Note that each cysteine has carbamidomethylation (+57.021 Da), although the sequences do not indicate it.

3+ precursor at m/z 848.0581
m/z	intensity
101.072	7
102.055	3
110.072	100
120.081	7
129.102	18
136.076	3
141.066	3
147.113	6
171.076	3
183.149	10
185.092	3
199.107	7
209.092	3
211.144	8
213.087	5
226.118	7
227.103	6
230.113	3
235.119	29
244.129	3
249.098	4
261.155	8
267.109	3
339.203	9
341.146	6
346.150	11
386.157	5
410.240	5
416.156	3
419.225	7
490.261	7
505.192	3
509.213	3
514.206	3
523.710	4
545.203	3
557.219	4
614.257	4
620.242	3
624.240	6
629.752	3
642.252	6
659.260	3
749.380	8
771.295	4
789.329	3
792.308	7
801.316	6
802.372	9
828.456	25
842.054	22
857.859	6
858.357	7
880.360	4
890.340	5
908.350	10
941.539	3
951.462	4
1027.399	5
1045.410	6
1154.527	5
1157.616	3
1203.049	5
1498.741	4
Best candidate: HPEYDHEHPDQSEIPLQAGTNK (almost certain)
Modified residues: none
Formula: C109H160N32O39
Bond coverage: 12 of 21
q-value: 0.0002
Protein: BMA-UNC-87, isoform b (Bma-unc-87, A0A5S6PJF5)
Position in protein: 182-203
Measured neutral mass: 2541.152 Da
Order not shown by the fragments: E3-D5, H6-E7, P9-Q11, S12-E13, P15-Q17, G19-T20
Ions assigned:
| m/z | ion |
|---|---|
| 101.072 | immonium Q |
| 102.055 | immonium E |
| 110.072 | immonium H |
| 129.102 | y1-H2O |
| 136.076 | immonium Y |
| 147.113 | y1 |
| 183.149 | int IP-CO |
| 185.092 | int PD-CO |
| 199.107 | int PE-CO |
| 209.092 | int PE-H2O |
| 211.144 | int IP |
| 213.087 | int PD |
| 227.103 | int PE |
| 230.113 | int AGT |
| 235.119 | b2 |
| 244.129 | y2-NH3 |
| 249.098 | int HE-H2O |
| 261.155 | y2 |
| 267.109 | int HE |
| 339.203 | int PLQ |
| 341.146 | int PDQ |
| 346.150 | b3-H2O |
| 410.240 | int PLQA |
| 416.156 | int YDH |
| 419.225 | y4 |
| 490.261 | y5 |
| 505.192 | int PEYD |
| 509.213 | b4-H2O |
| 514.206 | b8-H2O^2 |
| 545.203 | int EYDH |
| 557.219 | int PDQSE |
| 614.257 | a5 |
| 620.242 | b10-H2O^2 |
| 624.240 | b5-H2O |
| 642.252 | b5 |
| 749.380 | y14^2 |
| 771.295 | int PEYDHE |
| 792.308 | b13-H2O^2 |
| 801.316 | b13^2 |
| 802.372 | y21^3 |
| 828.456 | y8 |
| 842.054 | prec-H2O^3 |
| 857.859 | b14^2 |
| 858.357 | b14^2 13C |
| 880.360 | a7 |
| 890.340 | b7-H2O |
| 908.350 | b7 |
| 941.539 | y9 |
| 1027.399 | b8-H2O |
| 1045.410 | b8 |
| 1154.527 | y20^2 |
| 1157.616 | y11 |
| 1203.049 | y21^2 |

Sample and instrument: The biological source of the sample is Brugia malayi. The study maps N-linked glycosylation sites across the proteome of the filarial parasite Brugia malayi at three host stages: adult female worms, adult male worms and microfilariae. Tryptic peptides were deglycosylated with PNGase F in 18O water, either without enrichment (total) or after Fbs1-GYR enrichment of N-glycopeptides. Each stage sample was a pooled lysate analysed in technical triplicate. Conditions of this sample: material: whole worms; time: adult male; treatment: PNGase F deglycosylation in 18O water; extract: total tryptic peptides (no enrichment). The peptides result from digestion with trypsin. Mass spectrometer used: Q Exactive.